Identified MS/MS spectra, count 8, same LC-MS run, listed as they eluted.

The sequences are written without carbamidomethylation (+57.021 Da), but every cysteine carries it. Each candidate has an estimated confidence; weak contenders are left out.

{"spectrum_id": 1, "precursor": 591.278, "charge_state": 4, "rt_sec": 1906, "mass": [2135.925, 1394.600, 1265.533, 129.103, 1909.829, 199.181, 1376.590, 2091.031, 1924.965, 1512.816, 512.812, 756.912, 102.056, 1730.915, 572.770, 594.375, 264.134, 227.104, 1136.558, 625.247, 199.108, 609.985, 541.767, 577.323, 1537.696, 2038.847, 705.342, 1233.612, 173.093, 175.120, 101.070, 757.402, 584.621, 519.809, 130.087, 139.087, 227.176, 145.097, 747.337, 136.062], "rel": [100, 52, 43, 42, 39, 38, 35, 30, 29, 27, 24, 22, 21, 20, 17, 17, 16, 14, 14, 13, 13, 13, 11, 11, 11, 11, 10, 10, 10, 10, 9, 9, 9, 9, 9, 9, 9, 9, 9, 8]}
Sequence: LLPEGEETVESDDDKDERASK
Confidence: highly likely, 90%
Other candidates: none
Modified residues: none
Theoretical neutral mass: 2361.0820 Da
Bond coverage: 6 of 20
Species: Mus musculus
Observed mass: 2361.083 Da
Order not shown by the fragments: G5-T8, E10-K15, D16-K21
Peaks accounted for:
  102.056 E immonium
  129.103 y1-H2O
  130.087 y1-NH3
  199.181 a2
  227.176 b2
  705.342 y6
  747.337 y13(2+)
  1376.590 y12-H2O
  1394.600 y12
  1909.829 y17
  2038.847 y18
  2135.925 y19

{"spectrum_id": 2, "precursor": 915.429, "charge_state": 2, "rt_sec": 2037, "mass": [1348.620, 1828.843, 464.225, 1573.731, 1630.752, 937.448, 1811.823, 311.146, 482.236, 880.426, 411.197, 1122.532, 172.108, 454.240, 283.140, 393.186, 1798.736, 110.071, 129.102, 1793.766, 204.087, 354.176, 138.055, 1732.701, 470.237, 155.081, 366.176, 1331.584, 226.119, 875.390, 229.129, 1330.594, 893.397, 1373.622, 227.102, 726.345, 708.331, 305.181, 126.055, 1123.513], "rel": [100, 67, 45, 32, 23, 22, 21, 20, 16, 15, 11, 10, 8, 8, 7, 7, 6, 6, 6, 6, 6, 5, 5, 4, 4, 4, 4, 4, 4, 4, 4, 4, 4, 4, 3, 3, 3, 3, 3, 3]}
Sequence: AGAGPGAPEGQGPGGAQGGSIH
Confidence: highly likely, 90%
Other candidates: none
Modified residues: none
Theoretical neutral mass: 1828.8452 Da
Bond coverage: 10 of 21
Species: Mus musculus
Observed mass: 1828.843 Da
Order not shown by the fragments: A1-A3, P8-E9, G10-Q11, P13-G14, G15-Q17, G18-H22
Peaks accounted for:
  110.071 H immonium
  155.081 internal-GP
  172.108 a3
  226.119 internal-AGP
  227.102 internal-PE
  283.140 internal-QGP
  354.176 b5
  393.186 b6-H2O
  411.197 b6
  454.240 a7
  464.225 b7-H2O
  470.237 y5
  482.236 b7
  708.331 b9
  726.345 y8
  880.426 y10
  937.448 y11
  1122.532 y13
  1331.584 y15-NH3
  1348.620 y15
  1573.731 y18
  1630.752 y19

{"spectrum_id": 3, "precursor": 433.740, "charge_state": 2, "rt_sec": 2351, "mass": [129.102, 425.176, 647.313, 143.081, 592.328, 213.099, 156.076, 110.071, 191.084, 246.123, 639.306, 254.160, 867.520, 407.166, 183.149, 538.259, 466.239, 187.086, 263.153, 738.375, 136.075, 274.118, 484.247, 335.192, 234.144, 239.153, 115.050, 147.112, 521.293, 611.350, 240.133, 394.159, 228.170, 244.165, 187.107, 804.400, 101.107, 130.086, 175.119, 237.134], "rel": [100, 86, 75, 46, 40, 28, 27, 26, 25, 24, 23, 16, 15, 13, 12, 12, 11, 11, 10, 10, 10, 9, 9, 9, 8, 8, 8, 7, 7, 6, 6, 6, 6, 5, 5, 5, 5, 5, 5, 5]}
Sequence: KVTLPDGH
Confidence: almost certain, 99%
Other candidates: none
Modified residues: none
Theoretical neutral mass: 865.4658 Da
Bond coverage: 6 of 7
Species: Mus musculus
Observed mass: 865.465 Da
Order not shown by the fragments: P5-D6
Peaks accounted for:
  101.107 a1
  110.071 H immonium
  156.076 y1
  213.099 y2
  228.170 b2
  407.166 y4-H2O
  425.176 y4
  538.259 y5
  639.306 y6
  738.375 y7

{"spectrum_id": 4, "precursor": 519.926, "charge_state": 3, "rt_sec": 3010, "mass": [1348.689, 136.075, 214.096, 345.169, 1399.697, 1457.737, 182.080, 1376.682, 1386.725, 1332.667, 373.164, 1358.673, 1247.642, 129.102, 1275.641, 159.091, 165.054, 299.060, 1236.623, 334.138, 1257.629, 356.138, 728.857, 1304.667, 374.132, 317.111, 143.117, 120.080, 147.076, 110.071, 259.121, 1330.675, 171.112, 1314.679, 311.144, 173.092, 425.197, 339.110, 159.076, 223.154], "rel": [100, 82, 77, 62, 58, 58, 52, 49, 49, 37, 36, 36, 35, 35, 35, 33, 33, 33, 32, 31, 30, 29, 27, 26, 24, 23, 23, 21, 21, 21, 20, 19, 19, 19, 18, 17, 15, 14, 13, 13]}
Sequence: TGYVERSPRAASTY
Confidence: highly likely, 90%
Other candidates: none
Modified residues: none
Theoretical neutral mass: 1556.7583 Da
Bond coverage: 5 of 13
Species: Mus musculus
Observed mass: 1556.756 Da
Order not shown by the fragments: V4-S12
Peaks accounted for:
  136.075 Y immonium
  159.076 b2
  182.080 y1
  345.169 b6-NH3(2+)
  728.857 y13(2+)
  1236.623 y11
  1247.642 a12
  1257.629 b12-H2O
  1275.641 b12
  1348.689 a13
  1358.673 b13-H2O
  1376.682 b13
  1399.697 y12

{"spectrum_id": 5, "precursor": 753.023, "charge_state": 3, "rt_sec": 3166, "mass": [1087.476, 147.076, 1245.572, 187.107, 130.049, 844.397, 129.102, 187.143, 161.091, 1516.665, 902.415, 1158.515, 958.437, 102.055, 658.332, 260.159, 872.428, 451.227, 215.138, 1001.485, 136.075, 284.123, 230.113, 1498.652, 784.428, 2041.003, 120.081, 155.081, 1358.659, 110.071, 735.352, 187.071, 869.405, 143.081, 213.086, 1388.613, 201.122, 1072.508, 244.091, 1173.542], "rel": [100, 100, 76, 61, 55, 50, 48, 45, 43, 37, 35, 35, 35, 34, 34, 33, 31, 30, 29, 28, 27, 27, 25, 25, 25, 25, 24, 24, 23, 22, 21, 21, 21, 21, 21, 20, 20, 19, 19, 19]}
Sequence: RLQMEGEGGEATEQPGLNGAAAA
Confidence: highly likely, 90%
Other candidates: none
Modified residues: none
Theoretical neutral mass: 2256.0441 Da
Bond coverage: 8 of 22
Species: Mus musculus
Observed mass: 2256.047 Da
Order not shown by the fragments: R1-E5, G6-E7, T12-E13, P15-A21
Peaks accounted for:
  102.055 E immonium
  143.081 y2-H2O
  161.091 y2
  244.091 internal-GEG
  658.332 b5
  844.397 b7
  958.437 b9
  1087.476 b10
  1158.515 b11
  1388.613 b13
  1498.652 b14-H2O
  1516.665 b14

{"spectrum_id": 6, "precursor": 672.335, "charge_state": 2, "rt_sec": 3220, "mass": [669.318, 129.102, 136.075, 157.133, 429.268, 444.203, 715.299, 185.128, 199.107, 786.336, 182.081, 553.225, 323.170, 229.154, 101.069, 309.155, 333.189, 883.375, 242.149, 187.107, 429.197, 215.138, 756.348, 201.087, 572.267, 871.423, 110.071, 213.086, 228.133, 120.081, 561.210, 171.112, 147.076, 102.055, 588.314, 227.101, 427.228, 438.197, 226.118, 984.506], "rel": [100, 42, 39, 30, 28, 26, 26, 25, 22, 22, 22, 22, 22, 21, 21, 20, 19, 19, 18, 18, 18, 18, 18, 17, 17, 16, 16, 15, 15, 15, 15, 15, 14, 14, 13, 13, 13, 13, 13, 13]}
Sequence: FGGVQVSPPNENV
Confidence: highly likely, 90%
Other candidates: none
Modified residues: none
Theoretical neutral mass: 1342.6517 Da
Bond coverage: 3 of 12
Observed mass: 1342.655 Da
Order not shown by the fragments: F1-V6, P9-V13
Peaks accounted for:
  102.055 E immonium
  120.081 F immonium
  572.267 y5
  588.314 b6
  669.318 y6
  756.348 y7

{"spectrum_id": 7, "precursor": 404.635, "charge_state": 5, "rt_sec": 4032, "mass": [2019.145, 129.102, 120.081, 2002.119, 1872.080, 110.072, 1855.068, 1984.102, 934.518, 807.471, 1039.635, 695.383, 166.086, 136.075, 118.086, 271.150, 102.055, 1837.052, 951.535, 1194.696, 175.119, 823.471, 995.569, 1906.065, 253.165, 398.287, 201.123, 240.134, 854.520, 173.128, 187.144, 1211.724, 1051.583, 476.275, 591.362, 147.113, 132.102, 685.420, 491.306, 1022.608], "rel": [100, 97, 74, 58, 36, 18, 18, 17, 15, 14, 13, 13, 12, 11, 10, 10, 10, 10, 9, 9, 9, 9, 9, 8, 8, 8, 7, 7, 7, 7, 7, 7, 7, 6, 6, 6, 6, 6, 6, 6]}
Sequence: LRKQAEKNVEKKICKF
Confidence: highly likely, 90%
Other candidates: none
Modified residues: only the fixed ones
Theoretical neutral mass: 2018.1459 Da
Bond coverage: 6 of 15
Observed mass: 2018.139 Da
Order not shown by the fragments: R2-K3, Q4-K7, V9-K11, K12-K15
Peaks accounted for:
  102.055 E immonium
  120.081 F immonium
  166.086 y1
  253.165 b2-NH3
  398.287 b3
  476.275 b8-NH3(2+)
  695.383 y5
  854.520 b7
  934.518 y7-H2O
  951.535 b8-NH3
  1051.583 y8
  1837.052 b15-NH3
  1906.065 y15
  2019.145 precursor

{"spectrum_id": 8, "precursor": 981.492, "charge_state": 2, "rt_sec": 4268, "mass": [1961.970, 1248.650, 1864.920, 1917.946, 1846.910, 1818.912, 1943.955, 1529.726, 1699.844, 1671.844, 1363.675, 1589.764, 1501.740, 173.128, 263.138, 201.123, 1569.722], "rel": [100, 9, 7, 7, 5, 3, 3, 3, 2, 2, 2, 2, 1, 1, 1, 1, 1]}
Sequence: TVTAPEDTRRICEGLFP
Confidence: highly likely, 90%
Other candidates: none
Modified residues: only the fixed ones
Theoretical neutral mass: 1960.9677 Da
Bond coverage: 7 of 16
Species: Mus musculus
Observed mass: 1960.969 Da
Order not shown by the fragments: T1-V2, T3-A4, P5-E6, T8-E13, G14-L15
Peaks accounted for:
  173.128 a2
  201.123 b2
  263.138 y2
  1248.650 y10
  1363.675 y11
  1501.740 a13
  1529.726 b13
  1569.722 b14-NH3
  1589.764 y13
  1671.844 a15
  1699.844 b15
  1818.912 a16
  1846.910 b16
  1961.970 precursor

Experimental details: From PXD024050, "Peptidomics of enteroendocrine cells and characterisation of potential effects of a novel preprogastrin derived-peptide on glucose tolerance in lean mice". Species of origin: Mus musculus. Digestion protocol: none (no protease). Spectrometer: Q Exactive.